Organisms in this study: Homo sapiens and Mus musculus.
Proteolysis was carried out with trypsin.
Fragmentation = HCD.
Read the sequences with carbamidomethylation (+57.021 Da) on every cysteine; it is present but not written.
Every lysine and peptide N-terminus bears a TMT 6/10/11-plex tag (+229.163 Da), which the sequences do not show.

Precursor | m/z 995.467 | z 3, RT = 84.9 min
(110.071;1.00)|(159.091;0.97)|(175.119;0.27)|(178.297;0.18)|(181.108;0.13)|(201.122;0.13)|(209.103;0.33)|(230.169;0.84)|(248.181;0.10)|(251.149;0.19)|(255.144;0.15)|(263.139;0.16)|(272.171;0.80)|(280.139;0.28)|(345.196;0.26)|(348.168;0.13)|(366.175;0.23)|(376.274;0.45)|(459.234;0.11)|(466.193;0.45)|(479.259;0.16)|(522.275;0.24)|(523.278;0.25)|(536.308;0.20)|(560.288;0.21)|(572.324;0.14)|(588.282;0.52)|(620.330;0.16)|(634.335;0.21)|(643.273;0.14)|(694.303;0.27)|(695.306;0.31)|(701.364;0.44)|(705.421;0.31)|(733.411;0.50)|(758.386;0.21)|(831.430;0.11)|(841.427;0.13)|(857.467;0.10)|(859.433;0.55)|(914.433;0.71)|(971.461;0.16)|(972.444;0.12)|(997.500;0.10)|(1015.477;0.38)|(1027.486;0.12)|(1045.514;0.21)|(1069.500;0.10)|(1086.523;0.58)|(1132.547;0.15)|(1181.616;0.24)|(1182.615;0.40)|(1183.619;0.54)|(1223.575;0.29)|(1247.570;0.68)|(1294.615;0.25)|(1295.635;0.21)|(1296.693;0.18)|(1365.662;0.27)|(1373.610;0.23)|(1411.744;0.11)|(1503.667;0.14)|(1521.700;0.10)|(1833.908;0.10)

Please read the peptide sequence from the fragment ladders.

Precursor: m/z 995.467; charge: 3+; neutral mass: 2983.379 Da.

y-ion ladder, read starting at the C-terminus, from H2O plus a proton (19.018):
y1 175.119: +156.101 = R
y2 272.171: +97.052 = P
y(n) 914.433: +642.262 = a stretch of undetermined residues
y(n) 1015.477: +101.044 = T
y(n) 1086.523: +71.046 = A
y(n) 1223.575: +137.052 = H
y(n) 1294.615: +71.040 = A
y(n) 1365.662: +71.047 = A
From the last y ion to the whole peptide (MH+): 1618.72 = a stretch of undetermined residues

b series, reading in from the N-terminus, initial value a proton (1.007):
b1 345.196: +344.189 = D with the terminal +229.16
b2 459.234: +114.038 = N
b3 588.282: +129.048 = E
b4 701.364: +113.082 = L/I
b5 758.386: +57.022 = G
b6 859.433: +101.047 = T
b7 1045.514: +186.081 = W
b8 1132.547: +87.033 = S
b9 1247.570: +115.023 = D

The complement of y 1365.662 lies 372.16 from b 1247.570: possibly W + W

Combined: DNELGTWSD[372.16 Da]AAHAT[642.262 Da]PR. These steps give only the mass of each gap. Each L may be isoleucine.

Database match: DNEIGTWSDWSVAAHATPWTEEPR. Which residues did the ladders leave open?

372.16 = WSV (calculated 372.180)
642.262 = PWTEE (calculated 642.265)
Its calculated mass is 2983.394 Da, and the precursor gives 2983.379.

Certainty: very high, 99%
Assigned peaks:
y1	175.119
y2	272.171
y7	914.433
y8	1015.477
y9	1086.523
y10	1223.575
y11	1294.615
y12	1365.662
b1	345.196
b2	459.234
b3	588.282
b4	701.364
b5	758.386
b6	859.433
b7	1045.514
b8	1132.547
b9	1247.570
y2-NH3	255.144
y9-NH3	1069.500
b6-H2O	841.427
b11-NH3	1503.667
a3	560.288
internal AH-CO	181.108
internal AH	209.103
internal AAH	280.139
internal PWTEE	643.273
imm. H	110.071
imm. W	159.091
whole tag	230.169